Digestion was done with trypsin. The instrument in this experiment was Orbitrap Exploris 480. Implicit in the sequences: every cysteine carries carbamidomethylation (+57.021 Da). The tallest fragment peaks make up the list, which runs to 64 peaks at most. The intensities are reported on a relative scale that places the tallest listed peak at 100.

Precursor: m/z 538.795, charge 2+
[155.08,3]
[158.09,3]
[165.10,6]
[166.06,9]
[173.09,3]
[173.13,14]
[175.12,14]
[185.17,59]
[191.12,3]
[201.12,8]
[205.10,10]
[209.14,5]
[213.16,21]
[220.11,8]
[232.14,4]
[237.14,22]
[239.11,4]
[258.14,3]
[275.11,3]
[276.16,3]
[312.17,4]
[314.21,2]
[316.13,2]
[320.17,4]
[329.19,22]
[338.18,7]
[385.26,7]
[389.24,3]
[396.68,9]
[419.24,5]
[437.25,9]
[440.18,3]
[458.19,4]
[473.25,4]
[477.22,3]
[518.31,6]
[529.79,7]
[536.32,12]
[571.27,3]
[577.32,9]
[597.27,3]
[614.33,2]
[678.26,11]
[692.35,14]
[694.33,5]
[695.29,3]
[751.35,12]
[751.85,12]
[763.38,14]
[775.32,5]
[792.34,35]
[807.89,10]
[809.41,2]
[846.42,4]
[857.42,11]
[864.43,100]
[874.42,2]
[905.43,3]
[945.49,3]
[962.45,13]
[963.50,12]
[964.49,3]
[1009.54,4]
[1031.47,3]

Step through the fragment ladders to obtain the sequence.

From precursor m/z 538.795 and charge 2+, the neutral mass comes to 1075.575 Da.

The y ions, taken from the C-terminus, build up from water plus a proton (19.018):
y2 276.16: +257.14 = a gap consistent with E + K, or R + T
y3 389.24: +113.08 = L/I
y5 577.32: +188.08 = a gap consistent with G + M, or S + T
y6 692.35: +115.03 = D
y7 763.38: +71.03 = A
y8 864.43: +101.05 = T
y9 963.50: +99.07 = V
Final y -> MH+: 113.08 = L/I

We read the b series from the N-terminus, starting from a proton (1.007):
b2 213.16: +212.15 = a gap consistent with L/I + V
b3 314.21: +101.05 = T

Reading, N- to C-terminus: LVTAD(188.08 Da)L(257.14 Da) (unresolved stretches are given as masses). Leu and Ile weigh the same, so both are written L.

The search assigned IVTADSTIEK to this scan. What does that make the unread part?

188.08: ST, 188.080 by calculation
257.14: EK, 257.138 by calculation
Calculated mass 1075.576 Da; observed 1075.575 Da.

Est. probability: 99%
Peak labels: 155.08 -> internal TA-H2O, 173.09 -> internal TA, 173.13 -> internal VT-CO, 185.17 -> a2, 201.12 -> internal VT, 213.16 -> b2, 258.14 -> y2-H2O, 276.16 -> y2, 314.21 -> b3, 389.24 -> y3, 473.25 -> y9-H2O(2+), 529.79 -> prec-H2O(2+), 577.32 -> y5, 692.35 -> y6, 763.38 -> y7, 846.42 -> y8-H2O, 864.43 -> y8, 945.49 -> y9-H2O, 963.50 -> y9